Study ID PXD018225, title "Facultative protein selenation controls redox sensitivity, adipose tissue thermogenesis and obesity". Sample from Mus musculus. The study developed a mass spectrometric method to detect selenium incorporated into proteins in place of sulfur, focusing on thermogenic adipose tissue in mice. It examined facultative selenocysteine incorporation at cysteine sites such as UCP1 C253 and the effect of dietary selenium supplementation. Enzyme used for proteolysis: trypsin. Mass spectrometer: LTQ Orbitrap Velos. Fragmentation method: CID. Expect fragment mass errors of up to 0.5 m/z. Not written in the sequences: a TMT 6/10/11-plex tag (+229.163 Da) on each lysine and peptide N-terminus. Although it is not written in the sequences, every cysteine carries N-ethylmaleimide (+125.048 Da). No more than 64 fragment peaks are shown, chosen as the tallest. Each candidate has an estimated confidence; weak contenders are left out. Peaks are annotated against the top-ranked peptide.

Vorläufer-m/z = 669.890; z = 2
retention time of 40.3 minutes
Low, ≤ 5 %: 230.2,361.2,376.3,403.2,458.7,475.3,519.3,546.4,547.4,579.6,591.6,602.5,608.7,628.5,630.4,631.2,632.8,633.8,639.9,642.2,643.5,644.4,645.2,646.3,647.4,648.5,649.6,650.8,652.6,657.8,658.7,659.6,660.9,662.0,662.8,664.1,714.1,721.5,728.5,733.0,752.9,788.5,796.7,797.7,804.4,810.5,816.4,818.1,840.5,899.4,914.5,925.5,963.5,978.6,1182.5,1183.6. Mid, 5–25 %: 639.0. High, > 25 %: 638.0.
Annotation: [(376.3, "y1+"), (660.9, "precursor-H2O++")]
Top hit: MWM(ox)VAVK
Estimated confidence: probable
Mods: oxidation on M3
Formula: C56[13C]8H105N11[15N]2O13S2
Monoisotopic mass: 1337.7605 Da
Bond coverage: 1 of 6
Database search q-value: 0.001
Protein: Acyl-CoA-binding domain-containing protein 5 (Acbd5, Q5XG73)